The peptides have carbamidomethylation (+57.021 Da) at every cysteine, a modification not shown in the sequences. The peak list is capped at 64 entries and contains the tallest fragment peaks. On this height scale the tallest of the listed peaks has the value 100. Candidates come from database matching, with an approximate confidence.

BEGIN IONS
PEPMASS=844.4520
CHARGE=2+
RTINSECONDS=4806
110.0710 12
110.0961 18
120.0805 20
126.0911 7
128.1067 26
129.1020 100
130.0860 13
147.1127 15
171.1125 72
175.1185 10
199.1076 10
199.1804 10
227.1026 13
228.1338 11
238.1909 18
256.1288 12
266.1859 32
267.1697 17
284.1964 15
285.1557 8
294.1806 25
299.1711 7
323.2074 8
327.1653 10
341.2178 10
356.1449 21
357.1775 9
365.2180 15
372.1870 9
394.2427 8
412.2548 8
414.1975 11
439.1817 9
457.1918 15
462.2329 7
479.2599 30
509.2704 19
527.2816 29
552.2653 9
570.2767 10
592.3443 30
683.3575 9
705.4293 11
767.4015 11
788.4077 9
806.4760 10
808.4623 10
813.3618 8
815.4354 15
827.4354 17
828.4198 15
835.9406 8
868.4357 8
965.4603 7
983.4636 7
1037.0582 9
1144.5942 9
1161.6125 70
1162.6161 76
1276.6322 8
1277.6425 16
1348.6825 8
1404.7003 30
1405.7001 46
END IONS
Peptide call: [+42.0106]-LKGADPEETILNAFK
Confidence: 0.99
Other possibilities: none
Molecular formula: C76H122N18O25
Error: +3.9 ppm
Intensity explained: 70%
Bond coverage: 11 of 14
Protein: Myosin regulatory light chain 2, ventricular/cardiac muscle isoform (MYL2, P10916)
Residues: 90-104
Taxon: Homo sapiens
Measured neutral mass: 1686.889 Da
Residues the ladder does not order: L1-K2, P6-E8
Fragment ions: 147.1127 -> y1 +K; 294.1806 -> y2 +F; 365.2180 -> y3 +A; 479.2599 -> y4 +N; 592.3443 -> y5 +L; 705.4293 -> y6 +I; 806.4760 -> y7 +T; 1161.6125 -> y10 +PEE; 1276.6322 -> y11 +D; 1404.7003 -> y13 +GA; 284.1964 -> b2 +[+42.0106]-LK; 341.2178 -> b3 +G; 412.2548 -> b4 +A; 527.2816 -> b5 +D; 983.4636 -> b9; 129.1020 -> y1-H2O; 130.0860 -> y1-NH3; 462.2329 -> y4-NH3; 1144.5942 -> y10-NH3; 266.1859 -> b2-H2O; 267.1697 -> b2-NH3; 323.2074 -> b3-H2O; 394.2427 -> b4-H2O; 509.2704 -> b5-H2O; 965.4603 -> b9-H2O; 128.1067 -> a1; 835.9406 -> p-NH3²⁺; 199.1076 -> int PE-CO; 227.1026 -> int PE; 228.1338 -> int LN; 299.1711 -> int LNA; 356.1449 -> int PEE; 372.1870 -> int KGAD; 457.1918 -> int PEET; 570.2767 -> int PEETI; 683.3575 -> int PEETIL; 120.0805 -> immonium F; 1162.6161 -> y10 isotope; 1405.7001 -> y13 isotope

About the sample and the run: Species sampled: Homo sapiens. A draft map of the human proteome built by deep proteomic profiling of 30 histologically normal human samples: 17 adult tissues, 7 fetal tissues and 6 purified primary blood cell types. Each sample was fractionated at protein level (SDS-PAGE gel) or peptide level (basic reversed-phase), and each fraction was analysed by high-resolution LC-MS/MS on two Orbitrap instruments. Conditions of this sample: clinical group: histologically normal; time: adult; material: heart; extract: SDS-PAGE gel protein fractionation; method: gel fractionation, LTQ Orbitrap Elite; fraction: 18. Proteolysis was carried out with trypsin. Which fragmentation method? HCD.